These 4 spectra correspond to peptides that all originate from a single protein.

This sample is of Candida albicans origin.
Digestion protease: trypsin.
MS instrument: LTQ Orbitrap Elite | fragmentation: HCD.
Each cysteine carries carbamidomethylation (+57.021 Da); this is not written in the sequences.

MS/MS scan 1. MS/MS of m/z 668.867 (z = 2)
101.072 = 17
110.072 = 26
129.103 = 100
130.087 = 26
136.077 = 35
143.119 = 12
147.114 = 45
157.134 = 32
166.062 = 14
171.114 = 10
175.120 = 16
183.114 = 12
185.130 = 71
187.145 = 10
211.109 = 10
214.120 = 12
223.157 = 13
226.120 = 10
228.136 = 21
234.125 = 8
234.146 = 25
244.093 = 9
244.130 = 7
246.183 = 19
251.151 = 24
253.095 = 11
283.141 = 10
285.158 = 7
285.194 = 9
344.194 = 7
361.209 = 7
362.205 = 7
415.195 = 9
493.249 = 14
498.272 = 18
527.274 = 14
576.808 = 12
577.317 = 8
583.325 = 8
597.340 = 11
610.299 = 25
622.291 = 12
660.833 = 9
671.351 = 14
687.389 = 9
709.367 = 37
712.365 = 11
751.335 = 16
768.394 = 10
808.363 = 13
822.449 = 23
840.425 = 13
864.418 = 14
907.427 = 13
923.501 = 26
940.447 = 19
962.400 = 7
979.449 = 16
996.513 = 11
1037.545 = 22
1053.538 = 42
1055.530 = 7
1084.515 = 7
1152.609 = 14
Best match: IAVGGVQDVHDVK
Confidence: 99%
What each peak is:
| m/z | ion |
|---|---|
| 101.07 | Imm-Q |
| 110.07 | Imm-H |
| 129.10 | y1-18 |
| 130.09 | y1-17 |
| 147.11 | y1 |
| 157.13 | a2 |
| 185.13 | b2 |
| 214.12 | int(VGG) |
| 246.18 | y2 |
| 285.16 | int(GVQ) |
| 361.21 | y3 |
| 498.27 | y4 |
| 527.27 | y10^2 |
| 576.81 | y11^2 |
| 597.34 | y5 |
| 712.37 | y6 |
| 822.45 | b9-17 |
| 840.43 | y7 |
| 996.51 | y9 |
| 1053.54 | y10 |
| 1152.61 | y11 |
Likely interfering peptide: LNQDLEEMQSK (2+, m/z 667.82): b2 228.14, y2 234.15, y3 362.21, y4 493.25, y5 622.29, y6 751.34, y7 864.42, y8 979.45

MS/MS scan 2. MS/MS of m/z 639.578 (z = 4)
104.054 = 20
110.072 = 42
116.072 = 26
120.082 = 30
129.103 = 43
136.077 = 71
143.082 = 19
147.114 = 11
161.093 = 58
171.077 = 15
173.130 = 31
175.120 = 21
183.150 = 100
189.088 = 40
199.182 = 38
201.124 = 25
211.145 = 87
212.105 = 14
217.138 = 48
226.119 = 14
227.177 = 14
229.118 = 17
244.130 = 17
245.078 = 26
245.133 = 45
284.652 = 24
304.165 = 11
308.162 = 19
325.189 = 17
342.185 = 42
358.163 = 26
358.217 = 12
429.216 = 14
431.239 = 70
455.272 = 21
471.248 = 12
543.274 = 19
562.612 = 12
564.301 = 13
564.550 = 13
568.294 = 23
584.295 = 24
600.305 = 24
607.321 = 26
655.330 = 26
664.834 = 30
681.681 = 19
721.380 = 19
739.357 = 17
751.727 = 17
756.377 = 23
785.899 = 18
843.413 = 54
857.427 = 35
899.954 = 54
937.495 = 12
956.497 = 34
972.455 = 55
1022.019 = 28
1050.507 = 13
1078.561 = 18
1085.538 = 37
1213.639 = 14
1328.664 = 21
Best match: TSNPLMLIDEIDKLDTTSHGGAAR
Confidence: 99%
What each peak is:
| m/z | ion |
|---|---|
| 104.05 | Imm-M |
| 110.07 | Imm-H |
| 143.08 | int(AA) |
| 161.09 | a2 |
| 171.08 | b2-18 |
| 175.12 | y1 |
| 183.15 | int(PL-28) |
| 189.09 | b2 |
| 199.18 | int(LI-28) |
| 201.12 | int(ID-28) |
| 211.15 | int(PL) |
| 212.11 | int(NP) |
| 217.14 | int(LM-28) |
| 227.18 | int(LI) |
| 229.12 | int(ID) |
| 244.13 | int(DK) |
| 245.08 | int(DE) |
| 245.13 | int(LM) |
| 284.65 | y6^2 |
| 325.19 | int(NPL) |
| 342.19 | int(PLM) |
| 358.16 | int(IDE) |
| 358.22 | int(LML) |
| 429.22 | y9^2 |
| 431.24 | y5 |
| 455.27 | int(PLML) |
| 471.25 | int(LIDE) |
| 543.27 | y11^2 |
| 562.61 | y16^3 |
| 568.29 | y6 |
| 600.31 | y17^3 |
| 607.32 | y12^2 |
| 655.33 | y7 |
| 664.83 | y13^2 |
| 681.68 | y19^3 |
| 721.38 | y14^2 |
| 739.36 | y8-17 |
| 751.73 | y21^3 |
| 756.38 | y8 |
| 785.90 | y15^2 |
| 843.41 | y16^2 |
| 857.43 | y9 |
| 899.95 | y17^2 |
| 956.50 | y18^2 |
| 972.46 | y10 |
| 1022.02 | y19^2 |
| 1078.56 | y20^2 |
| 1085.54 | y11 |
| 1213.64 | y12 |
| 1328.66 | y13 |

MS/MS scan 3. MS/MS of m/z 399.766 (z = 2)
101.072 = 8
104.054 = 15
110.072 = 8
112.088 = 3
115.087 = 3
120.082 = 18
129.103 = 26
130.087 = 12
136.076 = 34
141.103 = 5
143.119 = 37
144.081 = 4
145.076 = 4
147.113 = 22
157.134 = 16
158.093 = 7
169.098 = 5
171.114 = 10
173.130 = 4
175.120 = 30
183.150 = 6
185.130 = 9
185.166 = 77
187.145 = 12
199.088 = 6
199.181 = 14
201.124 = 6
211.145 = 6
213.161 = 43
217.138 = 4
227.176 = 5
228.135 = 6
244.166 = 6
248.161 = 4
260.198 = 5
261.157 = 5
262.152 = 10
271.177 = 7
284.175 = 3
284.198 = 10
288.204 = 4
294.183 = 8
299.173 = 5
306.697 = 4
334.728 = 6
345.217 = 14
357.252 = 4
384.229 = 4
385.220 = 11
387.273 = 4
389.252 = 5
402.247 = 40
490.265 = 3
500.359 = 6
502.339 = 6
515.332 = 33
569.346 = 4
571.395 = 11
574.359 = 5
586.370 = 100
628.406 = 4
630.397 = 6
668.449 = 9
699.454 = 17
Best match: VLAIGGLR
Confidence: 99%
What each peak is:
| m/z | ion |
|---|---|
| 112.09 | Imm-R-17 |
| 143.12 | int(IG-28) |
| 157.13 | int(LA-28) |
| 158.09 | y1-17 |
| 171.11 | int(IG) |
| 175.12 | y1 |
| 185.13 | int(LA) |
| 185.17 | a2 |
| 213.16 | b2 |
| 228.14 | int(IGG) |
| 271.18 | y2-17 |
| 284.20 | b3 |
| 288.20 | y2 |
| 299.17 | int(AIGG) |
| 385.22 | y4-17 |
| 402.25 | y4 |
| 515.33 | y5 |
| 569.35 | y6-17 |
| 586.37 | y6 |
| 699.45 | y7 |

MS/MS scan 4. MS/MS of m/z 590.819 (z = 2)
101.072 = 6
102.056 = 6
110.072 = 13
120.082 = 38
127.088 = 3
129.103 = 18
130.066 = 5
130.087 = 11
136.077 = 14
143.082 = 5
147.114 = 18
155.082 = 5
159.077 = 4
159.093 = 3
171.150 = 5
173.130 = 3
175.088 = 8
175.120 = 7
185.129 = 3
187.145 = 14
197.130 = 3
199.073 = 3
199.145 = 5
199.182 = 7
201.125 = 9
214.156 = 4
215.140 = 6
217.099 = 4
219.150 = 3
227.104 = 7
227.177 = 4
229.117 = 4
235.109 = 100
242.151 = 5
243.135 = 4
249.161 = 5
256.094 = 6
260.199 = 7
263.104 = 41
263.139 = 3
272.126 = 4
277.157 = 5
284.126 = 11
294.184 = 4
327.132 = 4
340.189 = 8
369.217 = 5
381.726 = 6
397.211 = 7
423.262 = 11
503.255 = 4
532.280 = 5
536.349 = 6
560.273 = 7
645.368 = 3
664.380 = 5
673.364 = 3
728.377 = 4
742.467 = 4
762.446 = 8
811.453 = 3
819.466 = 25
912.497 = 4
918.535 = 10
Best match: DFVGPEIYIK
Confidence: 99%
What each peak is:
| m/z | ion |
|---|---|
| 102.06 | Imm-E |
| 120.08 | Imm-F |
| 127.09 | int(GP-28) |
| 129.10 | y1-18 |
| 130.09 | y1-17 |
| 136.08 | Imm-Y |
| 147.11 | y1 |
| 155.08 | int(GP) |
| 215.14 | int(EI-28) |
| 227.10 | int(PE) |
| 235.11 | a2 |
| 243.14 | int(EI) |
| 249.16 | int(IY-28) |
| 260.20 | y2 |
| 263.10 | b2 |
| 277.16 | int(IY) |
| 284.13 | int(GPE) |
| 340.19 | int(PEI) |
| 381.73 | y6^2 |
| 397.21 | int(GPEI) |
| 423.26 | y3 |
| 503.26 | int(PEIY) |
| 536.35 | y4 |
| 762.45 | y6 |
| 819.47 | y7 |
| 918.54 | y8 |

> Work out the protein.
Lon protease homolog, mitochondrial (PIM1, Q5A6N1).

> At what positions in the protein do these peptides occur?
IAVGGVQDVHDVK (572-584), TSNPLMLIDEIDKLDTTSHGGAAR (607-630), DFVGPEIYIK (846-855), VLAIGGLR (989-996).

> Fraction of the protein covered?
Coverage 5% (55/1078 residues).